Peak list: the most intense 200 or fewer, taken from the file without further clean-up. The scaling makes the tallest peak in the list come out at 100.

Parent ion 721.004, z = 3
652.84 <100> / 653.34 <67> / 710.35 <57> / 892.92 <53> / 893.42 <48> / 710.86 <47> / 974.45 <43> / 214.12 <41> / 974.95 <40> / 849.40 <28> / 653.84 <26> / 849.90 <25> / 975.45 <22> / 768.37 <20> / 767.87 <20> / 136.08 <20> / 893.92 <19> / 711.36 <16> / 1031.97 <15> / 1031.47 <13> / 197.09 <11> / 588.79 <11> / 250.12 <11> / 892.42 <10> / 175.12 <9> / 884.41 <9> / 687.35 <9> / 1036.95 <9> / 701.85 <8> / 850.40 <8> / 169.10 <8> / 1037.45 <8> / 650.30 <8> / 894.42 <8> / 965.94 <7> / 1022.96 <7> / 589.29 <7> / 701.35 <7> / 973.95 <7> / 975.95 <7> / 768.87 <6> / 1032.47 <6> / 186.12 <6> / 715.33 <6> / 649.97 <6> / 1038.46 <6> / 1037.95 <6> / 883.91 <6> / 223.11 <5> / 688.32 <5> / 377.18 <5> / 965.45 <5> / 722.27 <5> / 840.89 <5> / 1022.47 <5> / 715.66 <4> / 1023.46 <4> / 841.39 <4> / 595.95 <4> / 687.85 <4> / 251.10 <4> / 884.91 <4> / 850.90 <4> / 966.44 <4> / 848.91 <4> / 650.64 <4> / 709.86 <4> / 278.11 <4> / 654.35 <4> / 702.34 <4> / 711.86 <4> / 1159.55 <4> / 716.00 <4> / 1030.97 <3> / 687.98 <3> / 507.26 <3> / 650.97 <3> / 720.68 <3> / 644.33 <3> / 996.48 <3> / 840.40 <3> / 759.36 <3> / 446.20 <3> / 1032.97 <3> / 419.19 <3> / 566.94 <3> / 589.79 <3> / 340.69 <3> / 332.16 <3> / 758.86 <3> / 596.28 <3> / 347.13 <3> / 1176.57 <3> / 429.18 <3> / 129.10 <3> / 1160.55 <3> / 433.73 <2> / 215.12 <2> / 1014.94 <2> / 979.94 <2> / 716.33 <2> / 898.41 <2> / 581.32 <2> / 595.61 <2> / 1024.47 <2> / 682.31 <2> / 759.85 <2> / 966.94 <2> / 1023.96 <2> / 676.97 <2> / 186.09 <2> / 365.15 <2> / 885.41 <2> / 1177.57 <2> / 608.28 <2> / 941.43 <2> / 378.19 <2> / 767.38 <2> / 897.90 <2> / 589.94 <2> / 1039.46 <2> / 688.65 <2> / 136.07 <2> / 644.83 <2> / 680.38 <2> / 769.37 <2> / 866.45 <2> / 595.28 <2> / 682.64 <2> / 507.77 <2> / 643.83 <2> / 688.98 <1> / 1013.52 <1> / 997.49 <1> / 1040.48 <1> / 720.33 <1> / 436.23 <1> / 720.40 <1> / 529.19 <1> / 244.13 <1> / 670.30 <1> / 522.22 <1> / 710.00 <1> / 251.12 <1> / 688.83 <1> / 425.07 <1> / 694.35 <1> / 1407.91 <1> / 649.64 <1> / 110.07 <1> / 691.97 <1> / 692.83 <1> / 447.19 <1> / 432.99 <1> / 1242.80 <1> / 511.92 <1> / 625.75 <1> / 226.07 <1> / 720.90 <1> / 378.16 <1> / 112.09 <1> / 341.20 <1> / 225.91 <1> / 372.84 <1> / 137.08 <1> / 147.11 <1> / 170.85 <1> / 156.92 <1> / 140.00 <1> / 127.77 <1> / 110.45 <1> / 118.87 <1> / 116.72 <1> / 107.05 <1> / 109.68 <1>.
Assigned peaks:
| m/z | ion |
|---|---|
| 175.12 | y1 +R |
| 581.32 | y4 +SYR |
| 680.38 | y5 +V |
| 340.69 | y5++ |
| 866.45 | y7 +GE |
| 433.73 | y7++ |
| 1013.52 | y8 +F |
| 507.26 | y8++ |
| 1176.57 | y9 +Y |
| 588.79 | y9++ |
| 652.84 | y10++ +K |
| 710.35 | y11++ +N(deam) |
| 767.87 | y12++ +D |
| 849.40 | y13++ +Y |
| 892.92 | y14++ +S |
| 595.61 | y14+++ |
| 974.45 | y15++ +Y |
| 649.97 | y15+++ |
| 1031.47 | y16++ +N |
| 687.98 | y16+++ |
| 214.12 | b2 +VN |
| 377.18 | b3 +Y |
| 996.48 | y8-NH3 |
| 1159.55 | y9-NH3 |
| 643.83 | y10-H2O++ |
| 644.33 | y10-NH3++ |
| 701.35 | y11-H2O++ |
| 701.85 | y11-NH3++ |
| 758.86 | y12-H2O++ |
| 759.36 | y12-NH3++ |
| 840.40 | y13-H2O++ |
| 840.89 | y13-NH3++ |
| 883.91 | y14-H2O++ |
| 884.41 | y14-NH3++ |
| 965.45 | y15-H2O++ |
| 965.94 | y15-NH3++ |
| 1022.47 | y16-H2O++ |
| 1022.96 | y16-NH3++ |
| 197.09 | b2-NH3 |
| 446.20 | b4-H2O |
| 447.19 | b4-NH3 |
| 186.12 | a2 |
| 715.33 | prec-NH3+++ |
| 223.11 | int YS-CO |
| 244.13 | int N(deam)K |
| 250.12 | int NY-CO |
| 251.10 | int YS |
| 278.11 | int NY |
| 347.13 | int NYS-H2O |
| 365.15 | int NYS |
| 522.22 | int YDN(deam)K |
| 529.19 | int YSYD |
| 112.09 | R-NH3 immonium |
| 136.08 | Y immonium |
| 137.08 | Y immonium 13C |
| 215.12 | b2 13C |
| 251.12 | int NY-CO 13C |
| 341.20 | y5++ 13C |
| 378.19 | b3 13C |
| 507.77 | y8++ 13C |
| 589.29 | y9++ 13C |
| 589.79 | y9++ 13C2 |
| 595.95 | y14+++ 13C |
| 596.28 | y14+++ 13C2 |
| 644.83 | y10-NH3++ 13C |
| 650.30 | y15+++ 13C |
| 650.64 | y15+++ 13C2 |
| 650.97 | y15+++ 13C3 |
| 653.34 | y10++ 13C |
| 653.84 | y10++ 13C2 |
| 654.35 | y10++ 13C3 |
| 688.32 | y16+++ 13C |
| 688.65 | y16+++ 13C2 |
| 688.98 | y16+++ 13C3 |
| 702.34 | y11-NH3++ 13C |
| 710.86 | y11++ 13C |
| 711.36 | y11++ 13C2 |
| 711.86 | y11++ 13C3 |
| 715.66 | prec-NH3+++ 13C |
| 716.00 | prec-NH3+++ 13C2 |
| 716.33 | prec-NH3+++ 13C3 |
| 768.37 | y12++ 13C |
| 768.87 | y12++ 13C2 |
| 769.37 | y12++ 13C3 |
| 841.39 | y13-NH3++ 13C |
| 849.90 | y13++ 13C |
| 850.40 | y13++ 13C2 |
| 850.90 | y13++ 13C3 |
| 884.91 | y14-NH3++ 13C |
| 885.41 | y14-NH3++ 13C2 |
| 893.42 | y14++ 13C |
| 893.92 | y14++ 13C2 |
| 894.42 | y14++ 13C3 |
| 966.44 | y15-NH3++ 13C |
| 966.94 | y15-NH3++ 13C2 |
| 974.95 | y15++ 13C |
| 975.45 | y15++ 13C2 |
| 975.95 | y15++ 13C3 |
| 997.49 | y8-NH3 13C |
| 1023.46 | y16-NH3++ 13C |
| 1023.96 | y16-NH3++ 13C2 |
| 1024.47 | y16-NH3++ 13C3 |
| 1031.97 | y16++ 13C |
| 1032.47 | y16++ 13C2 |
| 1032.97 | y16++ 13C3 |
| 1160.55 | y9-NH3 13C |
| 1177.57 | y9 13C |
Peptide: VNYSYDN(deam)KYFGEVSYRR
Certainty: near certain, 99%
Chemical formula: C98H137N25O31; Matched intensity: 87%; Bonds covered: 13 of 16; Residues the ladder does not order: G11-E12, S14-R16

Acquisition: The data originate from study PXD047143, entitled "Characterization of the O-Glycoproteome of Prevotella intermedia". The analysed material came from Prevotella intermedia ATCC 25611 = DSM 20706. Experimental condition: strain: ATCC 25611. Proteins were cut into peptides with trypsin. The mass spectrometer was Orbitrap Fusion Lumos.